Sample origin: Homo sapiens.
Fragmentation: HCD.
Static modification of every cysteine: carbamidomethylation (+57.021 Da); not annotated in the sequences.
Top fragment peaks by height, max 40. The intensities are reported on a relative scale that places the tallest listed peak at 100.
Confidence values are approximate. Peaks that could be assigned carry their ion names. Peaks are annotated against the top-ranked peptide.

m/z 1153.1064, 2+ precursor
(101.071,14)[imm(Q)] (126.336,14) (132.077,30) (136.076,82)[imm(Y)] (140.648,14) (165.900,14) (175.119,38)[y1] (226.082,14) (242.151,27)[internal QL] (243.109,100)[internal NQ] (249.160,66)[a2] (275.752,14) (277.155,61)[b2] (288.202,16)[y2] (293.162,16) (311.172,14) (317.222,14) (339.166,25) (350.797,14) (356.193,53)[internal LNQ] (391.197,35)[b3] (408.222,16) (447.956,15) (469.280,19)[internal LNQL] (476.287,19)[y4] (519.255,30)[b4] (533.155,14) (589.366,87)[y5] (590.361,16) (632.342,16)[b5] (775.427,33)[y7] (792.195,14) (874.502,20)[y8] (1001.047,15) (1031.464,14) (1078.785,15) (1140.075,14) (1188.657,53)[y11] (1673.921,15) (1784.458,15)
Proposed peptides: {"YLNQLLQEDSLNVADLTSLR": 0.99}
Modifications: none | Theoretical neutral mass: 2304.1961 Da | Mass error: +0.9 ppm | Share of listed intensity explained: 69% | Backbone bonds with an ion: 11 of 19 | Protein's organism: Homo sapiens | Order taken from the database: Y1-L2, L6-D9, S10-N12, A14-D15, T17-S18